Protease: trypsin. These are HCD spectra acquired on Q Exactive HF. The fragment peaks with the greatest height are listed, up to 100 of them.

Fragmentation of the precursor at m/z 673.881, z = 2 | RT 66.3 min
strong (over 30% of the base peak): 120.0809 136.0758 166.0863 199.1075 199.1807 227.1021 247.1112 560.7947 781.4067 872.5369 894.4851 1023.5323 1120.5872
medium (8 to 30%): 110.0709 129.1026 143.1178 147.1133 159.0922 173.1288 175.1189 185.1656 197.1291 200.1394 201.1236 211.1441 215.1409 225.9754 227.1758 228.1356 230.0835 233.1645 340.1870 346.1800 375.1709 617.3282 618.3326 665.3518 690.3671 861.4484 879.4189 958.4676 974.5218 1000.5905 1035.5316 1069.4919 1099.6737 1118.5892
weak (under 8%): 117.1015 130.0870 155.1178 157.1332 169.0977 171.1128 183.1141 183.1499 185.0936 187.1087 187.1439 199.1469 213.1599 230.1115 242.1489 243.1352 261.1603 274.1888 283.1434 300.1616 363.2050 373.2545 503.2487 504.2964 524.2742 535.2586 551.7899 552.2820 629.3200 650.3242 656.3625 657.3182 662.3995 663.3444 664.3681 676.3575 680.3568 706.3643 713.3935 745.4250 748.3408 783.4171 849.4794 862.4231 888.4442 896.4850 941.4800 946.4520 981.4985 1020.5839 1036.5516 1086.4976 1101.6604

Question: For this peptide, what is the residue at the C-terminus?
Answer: Arginine, written R.

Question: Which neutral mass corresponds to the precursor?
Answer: Neutral mass: 1345.747 Da; formula: (m/z − 1.00728) × 2.

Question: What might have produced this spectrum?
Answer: LLPELYNMVVR
Assignment confidence: 99%

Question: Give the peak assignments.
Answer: imm(Y) 136.0758; y1 175.1189; a2 199.1807; b2 227.1758; y2 274.1888; internal LPE 340.1870; y3 373.2545; internal PELY 503.2487; y4 504.2964; y9-H2O++ 551.7899; y9-NH3++ 552.2820; y9++ 560.7947; y10++ 617.3282; y5 618.3326; y6 781.4067; y7 894.4851; y8 1023.5323; y9 1120.5872
Apparently also in the isolation window: VM[+15.9949]VQPINLIFR, 2+, precursor 673.39. Ions: b2 247.1112; b3 346.1800; y5 662.3995; y7 872.5369; y8 1000.5905